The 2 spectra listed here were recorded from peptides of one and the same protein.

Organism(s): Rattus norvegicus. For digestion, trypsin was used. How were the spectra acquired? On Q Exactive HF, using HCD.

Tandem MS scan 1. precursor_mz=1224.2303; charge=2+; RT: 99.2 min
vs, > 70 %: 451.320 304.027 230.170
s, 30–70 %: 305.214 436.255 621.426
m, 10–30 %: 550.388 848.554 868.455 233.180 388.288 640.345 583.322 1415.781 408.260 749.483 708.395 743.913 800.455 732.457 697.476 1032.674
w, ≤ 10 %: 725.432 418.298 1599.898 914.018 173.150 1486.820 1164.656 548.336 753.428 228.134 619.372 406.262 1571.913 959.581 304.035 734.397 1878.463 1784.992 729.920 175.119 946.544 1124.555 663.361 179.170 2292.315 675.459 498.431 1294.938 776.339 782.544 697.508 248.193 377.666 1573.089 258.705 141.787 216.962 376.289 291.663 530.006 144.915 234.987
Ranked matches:
- [TMTpro]-MFGIDK[TMTpro]DAIVQAVK[TMTpro] (confidence 99%)
Explained peaks: 228.134 VQ internal, 305.214 whole tag, 408.260 a1, 436.255 b1, 451.320 y1, 548.336 DK[TMTpro] internal, 550.388 y2, 583.322 b2, 619.372 K[TMTpro]DA internal, 621.426 y3, 640.345 b3, 663.361 DK[TMTpro]D internal, 708.395 b7^2, 725.432 a4, 732.457 y4-17, 734.397 DK[TMTpro]DA internal, 743.913 b8^2, 749.483 y4, 753.428 b4, 800.455 b9^2, 848.554 y5, 868.455 b5, 914.018 b11^2, 1032.674 y7, 1415.781 b7, 1486.820 b8, 1571.913 a9, 1599.898 b9

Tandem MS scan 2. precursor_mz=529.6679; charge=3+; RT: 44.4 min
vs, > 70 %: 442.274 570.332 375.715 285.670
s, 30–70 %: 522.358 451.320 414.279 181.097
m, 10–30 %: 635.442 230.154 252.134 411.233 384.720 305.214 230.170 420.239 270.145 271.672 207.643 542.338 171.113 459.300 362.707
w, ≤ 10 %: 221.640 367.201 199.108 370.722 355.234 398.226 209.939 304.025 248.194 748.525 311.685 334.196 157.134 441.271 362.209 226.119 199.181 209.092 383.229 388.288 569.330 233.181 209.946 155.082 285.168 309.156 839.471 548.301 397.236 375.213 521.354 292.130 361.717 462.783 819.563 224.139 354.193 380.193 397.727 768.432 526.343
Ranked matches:
- [TMTpro]-HQPTAIIAK[TMTpro] (confidence 99%)
Explained peaks: 171.113 PT-28 internal, 181.097 PT-18 internal, 199.108 PT internal, 221.640 b1^2, 226.119 QP internal, 252.134 PTA-18 internal, 270.145 PTA internal, 285.670 b2^2, 305.214 whole tag, 334.196 b3^2, 375.715 b4-18^2, 383.229 PTAI internal, 384.720 b4^2, 411.233 b5-18^2, 414.279 a1, 420.239 b5^2, 442.274 b1, 451.320 y1, 522.358 y2, 542.338 a2, 570.332 b2, 635.442 y3, 748.525 y4, 768.432 b4, 819.563 y5, 839.471 b5

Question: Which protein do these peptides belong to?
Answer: Transketolase (Tkt, P50137).

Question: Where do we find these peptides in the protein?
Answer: HQPTAIIAK (233-241), MFGIDKDAIVQAVK (604-617).

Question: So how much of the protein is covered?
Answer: Residue count: 23 covered of 623 total (4%).